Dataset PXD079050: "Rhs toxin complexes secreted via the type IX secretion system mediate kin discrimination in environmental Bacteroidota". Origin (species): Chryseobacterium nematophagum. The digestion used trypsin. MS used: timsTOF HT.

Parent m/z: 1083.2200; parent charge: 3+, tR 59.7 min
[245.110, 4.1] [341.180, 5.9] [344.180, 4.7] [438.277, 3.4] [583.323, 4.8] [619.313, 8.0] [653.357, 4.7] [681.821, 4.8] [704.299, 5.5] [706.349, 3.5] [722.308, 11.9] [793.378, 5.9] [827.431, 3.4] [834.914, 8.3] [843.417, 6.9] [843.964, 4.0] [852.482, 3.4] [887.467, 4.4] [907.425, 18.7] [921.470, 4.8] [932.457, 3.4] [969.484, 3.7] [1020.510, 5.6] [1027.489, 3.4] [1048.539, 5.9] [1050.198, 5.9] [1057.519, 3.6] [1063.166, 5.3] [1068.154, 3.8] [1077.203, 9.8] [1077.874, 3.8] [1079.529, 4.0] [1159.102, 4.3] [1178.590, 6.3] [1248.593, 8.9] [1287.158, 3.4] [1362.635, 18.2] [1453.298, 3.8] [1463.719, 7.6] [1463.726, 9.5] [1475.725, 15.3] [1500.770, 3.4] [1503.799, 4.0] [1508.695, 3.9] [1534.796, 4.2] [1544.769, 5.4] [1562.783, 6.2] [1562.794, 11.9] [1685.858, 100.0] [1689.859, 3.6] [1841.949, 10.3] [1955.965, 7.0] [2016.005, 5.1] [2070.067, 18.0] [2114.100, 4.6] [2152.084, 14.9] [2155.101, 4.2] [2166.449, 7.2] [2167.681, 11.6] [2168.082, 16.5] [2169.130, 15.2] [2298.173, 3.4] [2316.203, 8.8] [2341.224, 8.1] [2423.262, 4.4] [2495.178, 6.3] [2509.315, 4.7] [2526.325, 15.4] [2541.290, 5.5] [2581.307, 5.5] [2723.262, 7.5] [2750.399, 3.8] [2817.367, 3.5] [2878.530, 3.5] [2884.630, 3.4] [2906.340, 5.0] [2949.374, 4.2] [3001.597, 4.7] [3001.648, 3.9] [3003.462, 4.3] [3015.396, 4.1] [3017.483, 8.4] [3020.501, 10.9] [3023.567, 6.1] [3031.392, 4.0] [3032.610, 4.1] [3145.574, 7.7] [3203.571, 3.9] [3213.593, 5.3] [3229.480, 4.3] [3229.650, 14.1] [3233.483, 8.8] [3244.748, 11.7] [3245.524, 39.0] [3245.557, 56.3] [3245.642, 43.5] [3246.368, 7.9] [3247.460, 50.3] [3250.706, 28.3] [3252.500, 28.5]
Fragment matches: 619.313 y6, 681.821 y13++, 704.299 b7-H2O, 706.349 y7, 722.308 b7, 793.378 y8, 834.914 y16-NH3++, 907.425 y9, 921.470 y18++, 932.457 b9, 1020.510 y10, 1077.203 p-H2O+++, 1079.529 b10, 1178.590 b11, 1248.593 y12, 1362.635 y13, 1463.719 b14, 1475.725 y14, 1534.796 a15, 1544.769 b15-H2O, 1562.783 b15, 1685.858 y16, 1841.949 y18, 2070.067 y20, 2114.100 b20, 2152.084 y21-NH3, 2169.130 y21, 2298.173 y22-H2O, 2316.203 y22, 2341.224 b22, 2509.315 y24-NH3, 2526.325 y24, 2750.399 y26-H2O
Top hit: SFSGTNQPLFVIDGVPIINNNINSSSQATGR (99%)
Modifications: none
Formula: C140H223N41O48
Precursor error: +3.5 ppm
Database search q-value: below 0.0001
Observed mass: 3246.638 Da
Order not fixed by the main ion series: S1-Q7, P8-L9, I12-D13, P16-I17, S26-R31